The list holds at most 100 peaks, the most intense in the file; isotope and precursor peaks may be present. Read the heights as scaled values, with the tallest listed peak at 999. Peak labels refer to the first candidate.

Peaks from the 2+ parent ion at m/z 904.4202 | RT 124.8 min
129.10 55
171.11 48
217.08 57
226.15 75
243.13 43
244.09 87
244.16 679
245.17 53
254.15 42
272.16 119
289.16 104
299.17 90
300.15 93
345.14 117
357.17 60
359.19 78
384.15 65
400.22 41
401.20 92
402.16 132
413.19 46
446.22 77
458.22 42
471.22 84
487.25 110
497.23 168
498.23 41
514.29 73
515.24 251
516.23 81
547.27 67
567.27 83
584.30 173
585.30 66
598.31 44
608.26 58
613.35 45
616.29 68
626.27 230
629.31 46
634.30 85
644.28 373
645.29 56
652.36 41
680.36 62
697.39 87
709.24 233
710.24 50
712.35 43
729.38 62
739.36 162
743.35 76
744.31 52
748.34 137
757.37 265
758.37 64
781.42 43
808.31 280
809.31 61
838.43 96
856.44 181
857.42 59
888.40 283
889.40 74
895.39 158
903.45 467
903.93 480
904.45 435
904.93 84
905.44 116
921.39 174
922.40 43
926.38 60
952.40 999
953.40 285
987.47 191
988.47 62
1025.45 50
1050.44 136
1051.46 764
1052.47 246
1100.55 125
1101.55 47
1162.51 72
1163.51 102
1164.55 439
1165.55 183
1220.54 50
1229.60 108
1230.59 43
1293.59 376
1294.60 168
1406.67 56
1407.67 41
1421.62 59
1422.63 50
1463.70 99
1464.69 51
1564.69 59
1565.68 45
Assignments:
244.16 → y2+ +PK
359.19 → y3+ +D
446.22 → y4+ +S
547.27 → y5+ +T
634.30 → y6+ +S
748.34 → y7+ +N
895.39 → y8+ +M(ox)
952.40 → y9+ +G
1051.46 → y10+ +V
1164.55 → y11+ +I
1293.59 → y12+ +E
1406.67 → y13+ +L
1463.70 → y14+ +G
244.09 → b3+ +GAD
345.14 → b4+ +T
402.16 → b5+ +G
515.24 → b6+ +L
644.28 → b7+ +E
757.37 → b8+ +I
856.44 → b9+ +V
129.10 → y1-H2O+
226.15 → y2-H2O+
616.29 → y6-H2O+
888.40 → y9-CH4SO+
987.47 → y10-CH4SO+
1100.55 → y11-CH4SO+
1229.60 → y12-CH4SO+
384.15 → b5-H2O+
497.23 → b6-H2O+
626.27 → b7-H2O+
739.36 → b8-H2O+
838.43 → b9-H2O+
487.25 → a6+
729.38 → a8+
171.11 → internal GL
217.08 → internal DT
243.13 → internal LE
254.15 → internal TGL-H2O
272.16 → internal TGL
300.15 → internal GLE
401.20 → internal TGLE
245.17 → y2+ isotope
645.29 → b7+ isotope
758.37 → b8+ isotope
889.40 → y9-CH4SO+ isotope
953.40 → y9+ isotope
988.47 → y10-CH4SO+ isotope
1052.47 → y10+ isotope
1101.55 → y11-CH4SO+ isotope
1165.55 → y11+ isotope
1230.59 → y12-CH4SO+ isotope
1294.60 → y12+ isotope
1407.67 → y13+ isotope
Candidates, best first:
  GADTGLEIVGM(ox)NSTSDPK (confident, 99%)
PTMs: oxidation on M11; Formula: C73H122N20O31S; Precursor error: -2.6 ppm; Intensity explained: 65%; Cleavages seen: 14 of 17

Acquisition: Conditions of this sample: organism: Synechococcus; treatment: cyanophage infection. Protein cleavage by trypsin. Note that the data were acquired on Q Exactive with HCD fragmentation.